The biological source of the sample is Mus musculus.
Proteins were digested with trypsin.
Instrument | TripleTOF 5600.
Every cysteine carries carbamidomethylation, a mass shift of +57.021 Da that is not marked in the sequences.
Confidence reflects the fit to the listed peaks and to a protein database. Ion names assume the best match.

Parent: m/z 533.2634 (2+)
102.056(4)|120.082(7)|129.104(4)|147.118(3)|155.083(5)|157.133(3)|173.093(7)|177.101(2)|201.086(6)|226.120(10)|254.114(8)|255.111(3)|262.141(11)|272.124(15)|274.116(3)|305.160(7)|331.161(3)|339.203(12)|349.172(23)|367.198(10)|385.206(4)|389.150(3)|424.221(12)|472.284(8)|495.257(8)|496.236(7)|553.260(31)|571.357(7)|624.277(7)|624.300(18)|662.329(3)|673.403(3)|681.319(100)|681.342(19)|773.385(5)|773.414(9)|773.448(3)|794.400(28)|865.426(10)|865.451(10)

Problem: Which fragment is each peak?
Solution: 262.141 = y2; 349.172 = y3; 496.236 = y4; 553.260 = y5; 624.300 = y6; 681.319 = y7; 794.400 = y8; 865.451 = y9; 201.086 = b2; 272.124 = b3; 385.206 = b4; 331.161 = y3-H2O; 254.114 = b3-H2O; 367.198 = b4-H2O; 424.221 = b5-H2O; 495.257 = b6-H2O; 102.056 = a1; 173.093 = a2; 120.082 = Imm-F

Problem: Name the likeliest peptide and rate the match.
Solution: EAALGAGFSDK (confidence 99%)

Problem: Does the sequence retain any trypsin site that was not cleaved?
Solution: No.